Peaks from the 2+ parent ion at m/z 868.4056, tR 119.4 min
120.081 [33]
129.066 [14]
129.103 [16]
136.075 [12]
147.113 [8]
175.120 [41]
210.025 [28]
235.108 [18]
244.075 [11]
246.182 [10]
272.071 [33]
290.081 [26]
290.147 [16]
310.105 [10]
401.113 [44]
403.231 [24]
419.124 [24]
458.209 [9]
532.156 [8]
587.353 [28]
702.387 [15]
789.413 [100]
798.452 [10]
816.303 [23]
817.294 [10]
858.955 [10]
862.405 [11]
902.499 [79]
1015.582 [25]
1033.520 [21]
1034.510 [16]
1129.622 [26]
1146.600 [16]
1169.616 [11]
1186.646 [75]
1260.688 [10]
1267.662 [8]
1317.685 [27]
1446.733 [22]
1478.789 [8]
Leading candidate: EC[Carbamidomethyl]EMGNLISDAILDR
Estimated confidence: 99%
PTMs: carbamidomethylation on C2
Chemical formula: C70H118N20O27S2
Theoretical neutral mass: 1734.7917 Da
Error: +2.9 ppm
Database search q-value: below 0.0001
Residues the ladder does not order: E1-C2, A11-I12
Fragment matches: 789.41 is y7 | 902.50 is y8 | 1186.65 is y11 | 401.11 is b3-H2O | 175.12 is y1 | 272.07 is b2-H2O | 587.35 is y5 | 1317.69 is y12 | 290.08 is b2 | 1129.62 is y10 | 1015.58 is y9 | 419.12 is b3 | 403.23 is y3 | 816.30 is b7-H2O | 1446.73 is y13 | 290.15 is y2 | 702.39 is y6 | 1169.62 is y11-NH3 | 817.29 is b7-NH3 | 532.16 is b4-H2O

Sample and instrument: The peptides result from digestion with trypsin. Instrument used: Q Exactive.